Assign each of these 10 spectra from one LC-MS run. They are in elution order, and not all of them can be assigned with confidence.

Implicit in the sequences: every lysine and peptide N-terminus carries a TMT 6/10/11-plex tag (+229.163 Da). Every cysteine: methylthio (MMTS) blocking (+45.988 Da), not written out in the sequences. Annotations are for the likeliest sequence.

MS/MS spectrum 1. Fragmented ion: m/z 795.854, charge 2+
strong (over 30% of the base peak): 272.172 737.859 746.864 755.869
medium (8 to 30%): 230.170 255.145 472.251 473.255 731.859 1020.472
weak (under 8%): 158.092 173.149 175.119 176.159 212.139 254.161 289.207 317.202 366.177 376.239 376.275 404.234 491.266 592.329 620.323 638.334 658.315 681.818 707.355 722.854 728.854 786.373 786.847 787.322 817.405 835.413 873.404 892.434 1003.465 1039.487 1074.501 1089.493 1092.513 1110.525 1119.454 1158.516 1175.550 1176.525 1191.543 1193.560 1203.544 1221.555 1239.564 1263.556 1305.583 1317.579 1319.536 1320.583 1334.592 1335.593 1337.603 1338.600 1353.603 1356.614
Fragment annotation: y1 +R (175.12), y2 +P (272.17), y4 +AE (472.25), y6 +GE (658.32), y7 +Q (786.37), y8 +S (873.40), y9 +F (1020.47), b1 +S (317.20), b2 +S (404.23), b8 (1119.45), b10 +AE (1319.54), y1-NH3 (158.09), y2-H2O (254.16), y2-NH3 (255.15), y10-H3PO4 (1089.49), y11-H3PO4 (1176.53), b3-H3PO4 (473.26), b4-H3PO4 (620.32), b5-H3PO4 (707.36), b5-H2O (787.32), b6-H3PO4 (835.41), b7-H3PO4 (892.43), b9-H3PO4 (1092.51), b10-H3PO4 (1221.56), a1 (289.21), a2 (376.24), prec-H3PO4++ (746.86), prec-H2O++ (786.85), intact tag (230.17)
Rank 1: SSS[Phospho]FSQGEAEPR
Match probability: 95%
Close rivals: SSSFS[Phospho]QGEAEPR (confidence 5%)
Residues whose order the peaks leave open: G7-E8, A9-E10

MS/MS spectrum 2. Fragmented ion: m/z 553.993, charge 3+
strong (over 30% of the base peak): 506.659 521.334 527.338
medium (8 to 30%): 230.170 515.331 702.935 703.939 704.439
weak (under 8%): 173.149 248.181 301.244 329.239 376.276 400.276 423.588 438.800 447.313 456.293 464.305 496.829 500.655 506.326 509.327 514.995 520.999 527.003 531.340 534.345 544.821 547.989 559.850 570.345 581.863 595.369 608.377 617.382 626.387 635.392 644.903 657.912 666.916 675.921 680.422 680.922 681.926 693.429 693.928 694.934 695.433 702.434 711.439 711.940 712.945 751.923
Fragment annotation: y1 +K (376.28), y2 +A (447.31), y3 +S (534.35), y4 +T (635.39), y5++ +K (496.83), b1 +V (329.24), b2 +A (400.28), y4-H2O (617.38), y6-H3PO4++ (531.34), y7-H3PO4++ (581.86), b4-H3PO4 (570.35), b5-H3PO4++ (464.31), a1 (301.24), prec-H3PO4+++ (521.33), prec-H2O+++ (547.99), intact tag (230.17)
Rank 1: VATS[Phospho]KTSAK
Match probability: 90%
Close rivals: VAT[Phospho]SKTSAK (confidence 5%)
Residues whose order the peaks leave open: T3-S4

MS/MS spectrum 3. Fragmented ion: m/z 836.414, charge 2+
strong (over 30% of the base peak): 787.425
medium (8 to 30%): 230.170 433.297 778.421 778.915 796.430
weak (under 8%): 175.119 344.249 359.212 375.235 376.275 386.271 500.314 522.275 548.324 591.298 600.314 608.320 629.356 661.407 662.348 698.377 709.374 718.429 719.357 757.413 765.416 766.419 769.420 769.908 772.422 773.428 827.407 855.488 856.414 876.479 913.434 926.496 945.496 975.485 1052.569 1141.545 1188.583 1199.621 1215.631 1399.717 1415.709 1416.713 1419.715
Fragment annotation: y1 +R (175.12), y3 +SL (375.24), y6 +ATD (662.35), y8 +LT (876.48), b1 +R (386.27), b2 +N (500.31), b3 +E (629.36), y9-H3PO4 (945.50), y11-H3PO4 (1188.58), b4-H3PO4 (698.38), b9-H3PO4 (1199.62), b9-H3PO4++ (600.31), prec-H3PO4++ (787.43), prec-H2O++ (827.41), intact tag (230.17)
Rank 1: RNES[Phospho]LTATDSLR
Match probability: 98%
Residues whose order the peaks leave open: L5-T6, A7-D9, S10-L11

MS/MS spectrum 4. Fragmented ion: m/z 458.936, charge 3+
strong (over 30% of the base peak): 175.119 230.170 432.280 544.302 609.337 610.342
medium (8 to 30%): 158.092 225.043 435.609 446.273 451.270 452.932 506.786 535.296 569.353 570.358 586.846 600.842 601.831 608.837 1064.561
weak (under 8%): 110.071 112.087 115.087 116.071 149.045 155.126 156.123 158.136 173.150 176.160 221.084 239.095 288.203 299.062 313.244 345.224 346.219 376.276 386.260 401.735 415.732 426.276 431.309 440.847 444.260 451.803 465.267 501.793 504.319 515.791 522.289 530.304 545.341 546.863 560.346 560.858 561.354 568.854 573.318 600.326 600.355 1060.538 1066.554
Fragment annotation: y1 +R (175.12), y2 +L (288.20), y3 +G (345.22), y4 +T (446.27), y5 +V (545.34), y6++ +K (451.80), b2++ +Y[Phospho]K (415.73), b3++ +V (465.27), b4++ +T (515.79), b5++ +G (544.30), b6++ +L (600.84), y1-NH3 (158.09), b4-H2O++ (506.79), b5-H2O++ (535.30), prec-H3PO4+++ (426.28), prec-H2O+++ (452.93), R-NH3 immonium (112.09), intact tag (230.17)
Rank 1: Y[Phospho]KVTGLR
Match probability: 99%
Residues whose order the peaks leave open: none

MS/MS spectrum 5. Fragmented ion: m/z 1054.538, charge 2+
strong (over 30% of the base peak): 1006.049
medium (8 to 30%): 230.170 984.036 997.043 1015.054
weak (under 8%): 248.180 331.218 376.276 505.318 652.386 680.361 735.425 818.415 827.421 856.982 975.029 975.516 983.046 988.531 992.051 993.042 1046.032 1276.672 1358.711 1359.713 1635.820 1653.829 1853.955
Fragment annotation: y1 +K (376.28), y2 +E (505.32), y3 +F (652.39), b1 +T (331.22), y4-H3PO4 (735.43), b10-H3PO4 (1358.71), prec-NH3++ (1046.03), intact tag (230.17)
Rank 1: TTSTLQREET[Phospho]FEK
Match probability: 45%
Close rivals: TTS[Phospho]TLQREETFEK (confidence 20%); TT[Phospho]STLQREETFEK (confidence 15%); TTST[Phospho]LQREETFEK (confidence 10%)

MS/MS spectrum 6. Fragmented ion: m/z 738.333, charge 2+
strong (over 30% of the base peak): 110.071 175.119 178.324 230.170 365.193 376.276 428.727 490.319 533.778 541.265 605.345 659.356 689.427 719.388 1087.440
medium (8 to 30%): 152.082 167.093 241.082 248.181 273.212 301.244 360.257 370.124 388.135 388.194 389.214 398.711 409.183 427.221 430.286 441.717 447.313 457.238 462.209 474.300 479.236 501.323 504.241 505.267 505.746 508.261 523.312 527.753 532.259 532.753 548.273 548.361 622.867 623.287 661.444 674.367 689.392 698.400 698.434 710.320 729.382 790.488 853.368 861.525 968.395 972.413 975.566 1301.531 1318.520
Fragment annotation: y1 +R (175.12), y3 +VD (389.21), y4 +D (504.24), y7 +SFD (853.37), y8 +D (968.40), b2 +YD (508.26), b3 +D (623.29), b4 +S (710.32), b6 +FD (972.41), b7 +D (1087.44), b9 +VD (1301.53), intact tag (230.17)
Rank 1: YDDSFDDVDR
Match probability: 90%
Residues whose order the peaks leave open: Y1-D2, F5-D6, V8-D9

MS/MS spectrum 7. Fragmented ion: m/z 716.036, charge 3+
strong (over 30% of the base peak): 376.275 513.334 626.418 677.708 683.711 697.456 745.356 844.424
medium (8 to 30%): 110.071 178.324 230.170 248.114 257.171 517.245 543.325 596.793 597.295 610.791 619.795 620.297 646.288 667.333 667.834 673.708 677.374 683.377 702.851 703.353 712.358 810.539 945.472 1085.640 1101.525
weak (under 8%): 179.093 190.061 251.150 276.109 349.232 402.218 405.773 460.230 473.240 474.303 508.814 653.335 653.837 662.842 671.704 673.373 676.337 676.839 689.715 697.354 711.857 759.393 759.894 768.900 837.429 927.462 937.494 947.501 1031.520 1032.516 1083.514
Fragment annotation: y1 +K (376.28), y2 +H (513.33), y2++ (257.17), y3 +I (626.42), y4 +A (697.46), y4++ (349.23), y5 +L (810.54), y5++ (405.77), y6++ +H (474.30), b2 +GD (402.22), b3 +D (517.25), b4 +E (646.29), b5 +V (745.36), b6 +V (844.42), b7 +T (945.47), y7-H3PO4++ (508.81), b7-H2O (927.46), b9-H3PO4 (1101.53), b10-H3PO4++ (619.80), b11-H3PO4++ (676.34), b12-H3PO4++ (711.86), prec-H3PO4+++ (683.38), int. HL (251.15), H immonium (110.07), intact tag (230.17), b11-H3PO4++ isotope (676.84)
Rank 1: GDDEVVTSS[Phospho]HLAIHK
Match probability: 95%
Residues whose order the peaks leave open: G1-D2, S8-S9

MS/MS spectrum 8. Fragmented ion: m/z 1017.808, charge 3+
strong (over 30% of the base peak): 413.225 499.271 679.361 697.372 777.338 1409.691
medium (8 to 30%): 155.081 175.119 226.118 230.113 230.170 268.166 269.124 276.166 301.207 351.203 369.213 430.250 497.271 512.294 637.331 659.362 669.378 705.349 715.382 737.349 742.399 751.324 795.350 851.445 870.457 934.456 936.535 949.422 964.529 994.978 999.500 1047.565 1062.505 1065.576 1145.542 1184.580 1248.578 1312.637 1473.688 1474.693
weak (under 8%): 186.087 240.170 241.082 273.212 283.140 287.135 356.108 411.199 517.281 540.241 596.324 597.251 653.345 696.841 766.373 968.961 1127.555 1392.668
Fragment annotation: y1 +R (175.12), y2 +T (276.17), y3 +H (413.23), y4 +V (512.29), y5 +F (659.36), y8 +GAM[Oxidation] (934.46), y11 +GQE (1248.58), y14 +PGA (1473.69), y14++ (737.35), b1 +A (301.21), b2 +E (430.25), b3 +S[Phospho] (597.25), b5 +PT (795.35), b7 +PG (949.42), b8 +L (1062.51), y6-CH4SO (742.40), y8-CH4SO (870.46), y9-CH4SO (999.50), y10-CH4SO (1127.56), y11-CH4SO (1184.58), y13-CH4SO (1312.64), y14-CH4SO (1409.69), y14-CH4SO++ (705.35), b3-H3PO4 (499.27), b4-H3PO4 (596.32), b5-H3PO4 (697.37), b5-H2O (777.34), b7-H3PO4 (851.45), b8-H3PO4 (964.53), b9-H3PO4 (1065.58), b9-H2O (1145.54), a1 (273.21), int. PG (155.08), int. QG (186.09), int. PGA (226.12), int. TQ (230.11), int. PGL (268.17), int. TQG-H2O (269.12), int. PGAG (283.14), int. TQG (287.14), int. TPGL (369.21), int. PGAGQ (411.20), int. PGLTQ (497.27), int. PGAGQE (540.24), intact tag (230.17), y14 isotope (1474.69)
Rank 1: AES[Phospho]PTPGLTQGTEPGAGQEGAM[Oxidation]FVHTR
Match probability: 98%
Residues whose order the peaks leave open: P4-T5, P6-G7, T9-E13, P14-A16, G17-E19, G20-M22

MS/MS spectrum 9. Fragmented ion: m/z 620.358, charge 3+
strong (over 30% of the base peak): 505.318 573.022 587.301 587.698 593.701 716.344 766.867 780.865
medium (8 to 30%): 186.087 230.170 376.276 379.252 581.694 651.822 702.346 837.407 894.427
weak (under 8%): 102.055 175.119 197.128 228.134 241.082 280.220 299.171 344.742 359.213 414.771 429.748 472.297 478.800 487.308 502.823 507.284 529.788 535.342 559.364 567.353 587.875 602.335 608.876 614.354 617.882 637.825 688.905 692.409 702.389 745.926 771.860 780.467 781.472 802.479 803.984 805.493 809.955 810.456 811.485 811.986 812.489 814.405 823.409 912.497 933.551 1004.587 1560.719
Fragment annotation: y1 +R (175.12), y6 (692.41), y7 +L (805.49), y8 +Q (933.55), y9 +A (1004.59), b2++ +KT (344.74), b3-H3PO4++ (379.25), b4-H3PO4++ (414.77), b5-H3PO4++ (478.80), b6-H3PO4++ (535.34), b7-H3PO4++ (608.88), prec-H3PO4+++ (587.70), prec-H2O+++ (614.35), intact tag (230.17)
Rank 1: KTS[Phospho]AQLFVTGIR
Match probability: 85%
Residues whose order the peaks leave open: K1-T2, F7-I11

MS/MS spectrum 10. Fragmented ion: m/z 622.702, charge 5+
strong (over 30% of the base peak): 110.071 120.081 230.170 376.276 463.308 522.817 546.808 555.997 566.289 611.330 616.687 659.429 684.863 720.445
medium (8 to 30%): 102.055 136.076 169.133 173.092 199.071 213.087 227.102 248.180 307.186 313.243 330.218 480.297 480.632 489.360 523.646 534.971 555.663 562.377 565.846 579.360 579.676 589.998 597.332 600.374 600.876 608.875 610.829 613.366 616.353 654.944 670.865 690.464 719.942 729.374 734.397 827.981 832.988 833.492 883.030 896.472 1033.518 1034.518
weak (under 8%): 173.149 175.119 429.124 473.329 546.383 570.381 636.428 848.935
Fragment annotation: y1 +K (376.28), y2 +S (463.31), y3 +V (562.38), y4 +P (659.43), y4++ (330.22), b6++ (546.81), b7++ +E (611.33), b8++ +F (684.86), b9++ +V (734.40), b11++ +ND (848.94), E immonium (102.06), F immonium (120.08), intact tag (230.17)
Rank 1: KGGEFDEFVNDDT[Phospho]DDDLPVSK
Match probability: 90%
Residues whose order the peaks leave open: K1-D6, N10-D11, D12-L17

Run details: The sample originates from Mus musculus. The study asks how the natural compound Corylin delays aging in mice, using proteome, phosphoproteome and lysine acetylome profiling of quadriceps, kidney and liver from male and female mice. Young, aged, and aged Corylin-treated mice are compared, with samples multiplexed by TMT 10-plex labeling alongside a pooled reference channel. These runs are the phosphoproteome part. Sample conditions: strain: C57BL/6J; material: quadriceps muscle; extract: TiO2 phosphopeptide enrichment (acetyl-lysine flow-through); sex: male; mixed groups: young, aged, aged + Corylin, pooled reference. The proteins had been digested by trypsin. MS/MS acquired on Orbitrap Fusion Lumos.